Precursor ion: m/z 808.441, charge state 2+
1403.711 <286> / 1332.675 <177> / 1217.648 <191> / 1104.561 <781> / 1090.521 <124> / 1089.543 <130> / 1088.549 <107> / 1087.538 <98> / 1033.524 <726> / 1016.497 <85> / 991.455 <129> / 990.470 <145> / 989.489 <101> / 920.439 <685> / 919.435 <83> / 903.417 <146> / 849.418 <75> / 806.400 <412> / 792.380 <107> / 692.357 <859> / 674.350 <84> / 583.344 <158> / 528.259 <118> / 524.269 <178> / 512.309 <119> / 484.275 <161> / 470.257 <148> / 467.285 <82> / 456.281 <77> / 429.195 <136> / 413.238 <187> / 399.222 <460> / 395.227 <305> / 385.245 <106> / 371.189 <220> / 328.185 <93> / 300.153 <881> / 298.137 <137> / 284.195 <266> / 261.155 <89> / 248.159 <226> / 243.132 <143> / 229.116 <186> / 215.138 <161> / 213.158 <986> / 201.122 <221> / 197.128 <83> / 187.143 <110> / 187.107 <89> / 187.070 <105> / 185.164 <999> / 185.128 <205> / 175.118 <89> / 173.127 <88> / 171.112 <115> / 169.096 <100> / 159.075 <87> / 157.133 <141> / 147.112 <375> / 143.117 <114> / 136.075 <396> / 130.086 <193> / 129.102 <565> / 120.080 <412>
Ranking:
1) VLADLALNNPAEFTK, probability 0.99
Modified residues: none
Elemental formula: C73H118N18O23
Theoretical neutral mass: 1614.8617 Da
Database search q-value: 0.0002
Neutral mass: 1614.867 Da
Annotated peaks: a_2 185.164, b_2 213.158, int LAD 300.153, y_6 692.357, y_10 1104.561, y_9 1033.524, y_8 920.439, y_1-H2O 129.102, b_4 399.222, imm F 120.080, y_7 806.400, y_1 147.112, y_3 395.227, y_13 1403.711, b_3 284.195, y_2 248.159, int DL-CO 201.122, int ADLA 371.189, int LA 185.128, y_1-NH3 130.086, y_11 1217.648, int LADL 413.238, int DL 229.116, y_4 524.269, y_12 1332.675, b_6 583.344, y_8-NH3 903.417, int LA-CO 157.133, int PAE 298.137, y_10-NH3 iso2 1089.543, b_5 512.309, y_10-NH3 iso1 1088.549, int AD 187.070, int PA 169.096, y_10-NH3 1087.538, int AD-CO 159.075, y_9-NH3 1016.497, y_6-H2O 674.350

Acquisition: Digested with trypsin. The instrument was Q Exactive Plus, and the fragmentation method was HCD.